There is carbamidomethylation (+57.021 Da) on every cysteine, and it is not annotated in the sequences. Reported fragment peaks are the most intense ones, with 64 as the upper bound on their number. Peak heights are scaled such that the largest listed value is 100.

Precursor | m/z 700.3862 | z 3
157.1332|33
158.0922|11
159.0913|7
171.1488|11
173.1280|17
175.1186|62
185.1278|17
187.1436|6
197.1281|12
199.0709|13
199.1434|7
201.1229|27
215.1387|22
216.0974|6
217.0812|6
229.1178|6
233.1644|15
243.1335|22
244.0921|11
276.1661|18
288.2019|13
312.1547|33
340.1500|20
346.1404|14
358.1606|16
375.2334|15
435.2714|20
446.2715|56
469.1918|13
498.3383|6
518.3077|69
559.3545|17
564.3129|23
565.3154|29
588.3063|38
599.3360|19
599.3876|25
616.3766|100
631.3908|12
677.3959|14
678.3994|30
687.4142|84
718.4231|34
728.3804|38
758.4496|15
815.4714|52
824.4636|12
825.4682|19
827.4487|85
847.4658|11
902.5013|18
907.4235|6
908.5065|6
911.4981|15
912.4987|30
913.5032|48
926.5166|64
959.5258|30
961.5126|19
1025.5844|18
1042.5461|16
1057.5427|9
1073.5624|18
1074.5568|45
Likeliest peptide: KIEDIEVVVN[+0.9840]GSGAAGIAVTR
Match probability: 0.80
Also possible: KIEDIEVVVNGSGAAGIAVTR at M+1 (0.20)
A deamidated peptide is hard to tell from a heavier isotope of the unmodified one.
From protein: Malic protein NAD-binding protein (Cthe_0344, A3DCA3)
Location: 181-201
Organism: Acetivibrio thermocellus
Precursor neutral mass: 2098.137 Da
Marked peaks (first sequence): 175.1186: y1+; 276.1661: y2+; 375.2334: y3+; 446.2715: y4+; 559.3545: y5+; 616.3766: y6+; 687.4142: y7+; 758.4496: y8+; 815.4714: y9+; 902.5013: y10+; 959.5258: y11+; 1074.5568: y12+; 599.3360: b5+; 728.3804: b6+; 827.4487: b7+; 926.5166: b8+; 1025.5844: b9+; 158.0922: y1-NH3+; 908.5065: b8-H2O+; 157.1332: int. IA-CO; 171.1488: int. VV-CO; 173.1280: int. VT-CO; 185.1278: int. IA; 199.1434: int. VV; 201.1229: int. VT; 215.1387: int. IE-CO; 216.0974: int. SGA; 229.1178: int. DI; 243.1335: int. IE; 340.1500: int. IED-H2O; 358.1606: int. IED

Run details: The sample: organism: SEM1b microbial consortium (Ruminiclostridium thermocellum, Coprothermobacter proteolyticus, Methanothermobacter thermautotrophicus and others); material: cells from culture; medium: spruce cellulose medium; time: 18 h. Digestion enzyme: trypsin. The instrument in this experiment was Q Exactive; ions were fragmented by HCD.